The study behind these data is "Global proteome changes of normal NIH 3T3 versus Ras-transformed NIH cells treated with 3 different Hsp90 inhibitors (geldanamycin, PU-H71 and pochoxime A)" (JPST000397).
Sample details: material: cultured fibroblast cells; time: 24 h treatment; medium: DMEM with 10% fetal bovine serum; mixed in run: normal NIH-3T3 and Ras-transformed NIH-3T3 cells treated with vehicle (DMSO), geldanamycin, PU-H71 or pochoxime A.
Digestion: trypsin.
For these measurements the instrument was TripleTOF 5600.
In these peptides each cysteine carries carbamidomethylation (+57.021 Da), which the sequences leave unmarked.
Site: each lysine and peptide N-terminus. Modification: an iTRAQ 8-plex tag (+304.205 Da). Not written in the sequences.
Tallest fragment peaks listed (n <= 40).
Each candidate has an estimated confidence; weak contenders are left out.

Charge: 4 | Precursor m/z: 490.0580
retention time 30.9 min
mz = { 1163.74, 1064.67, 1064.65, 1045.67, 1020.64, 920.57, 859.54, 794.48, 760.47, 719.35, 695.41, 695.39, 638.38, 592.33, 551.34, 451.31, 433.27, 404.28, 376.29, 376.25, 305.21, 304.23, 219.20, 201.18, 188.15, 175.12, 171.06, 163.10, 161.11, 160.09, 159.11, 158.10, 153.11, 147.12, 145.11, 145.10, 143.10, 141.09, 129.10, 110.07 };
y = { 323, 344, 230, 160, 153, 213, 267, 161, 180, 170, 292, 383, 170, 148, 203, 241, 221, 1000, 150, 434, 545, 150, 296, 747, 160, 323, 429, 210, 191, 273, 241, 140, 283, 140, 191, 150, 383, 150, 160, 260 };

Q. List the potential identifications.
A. VFSGVVSTGLKVR 99%

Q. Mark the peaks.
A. [(175.12, "y(1)"), (305.21, "intact tag"), (404.28, "b(1)"), (551.34, "b(2)"), (638.38, "b(3)"), (695.41, "b(4)"), (794.48, "b(5)"), (1064.67, "y(7)"), (1163.74, "y(8)")]

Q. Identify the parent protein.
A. Elongation factor 2 (Eef2, P58252), residues 416 to 428.

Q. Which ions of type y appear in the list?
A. y1, y7 and y8.

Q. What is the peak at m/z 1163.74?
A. For m/z 1163.74, the assignment is y(8): the last 8 residues (VSTGLKVR), charge 1+.